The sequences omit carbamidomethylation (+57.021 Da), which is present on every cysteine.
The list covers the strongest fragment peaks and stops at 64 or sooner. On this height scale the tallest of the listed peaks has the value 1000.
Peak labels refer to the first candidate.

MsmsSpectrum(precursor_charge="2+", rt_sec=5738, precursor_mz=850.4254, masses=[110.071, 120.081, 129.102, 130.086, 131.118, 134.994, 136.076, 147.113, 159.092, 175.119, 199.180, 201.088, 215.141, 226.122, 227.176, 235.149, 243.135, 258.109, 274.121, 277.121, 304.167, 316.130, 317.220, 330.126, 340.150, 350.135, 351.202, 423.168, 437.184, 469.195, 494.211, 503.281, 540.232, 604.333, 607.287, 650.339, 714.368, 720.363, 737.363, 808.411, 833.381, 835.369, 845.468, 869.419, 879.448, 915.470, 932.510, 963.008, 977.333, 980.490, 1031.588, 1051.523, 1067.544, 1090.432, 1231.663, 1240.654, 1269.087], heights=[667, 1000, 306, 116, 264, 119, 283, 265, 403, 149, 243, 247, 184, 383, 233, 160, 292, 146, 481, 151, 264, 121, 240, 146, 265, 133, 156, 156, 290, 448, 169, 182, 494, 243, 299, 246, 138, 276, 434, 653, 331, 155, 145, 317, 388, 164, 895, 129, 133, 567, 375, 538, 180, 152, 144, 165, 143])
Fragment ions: y1-H2O (129.102), y1-NH3 (130.086), y1 (147.113), y3 (317.220), b3 (340.150), b4 (469.195), y5 (503.281), b5 (540.232), y6 (604.333), y8 (845.468), y9-NH3 (915.470), y9 (932.510), y10 (1031.588), y12 (1231.663)
Interpretation: [Gln->pyro-Glu]-QDLEAEVSQLTGEVAK
Match confidence: 99%
Modified residues: cyclisation to pyroglutamate on the N-terminus; Formula: C72H118N18O29; Share of listed intensity explained: 26%; Backbone bonds with an ion: 10 of 15; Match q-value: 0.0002; Taxon: Homo sapiens; Precursor neutral mass: 1698.836 Da
Another precursor seems to contribute: LCYVALDFEQEMATAASSSSLEK (3+, m/z 850.73): b2 (274.121), b3 (437.184), y6 (650.339), y8 (808.411), y9 (879.448), y10 (980.490)

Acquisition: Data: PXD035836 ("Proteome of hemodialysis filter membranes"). Organism: Homo sapiens. Recorded for this sample: material: hemodialysis membrane eluate; clinical group: end stage renal disease; treatment: hemodialysis; extract: chaotropic buffer elution; time: day 9; method: Orbitrap Exploris 480 with FAIMS. Enzyme: trypsin. Fragmented by HCD.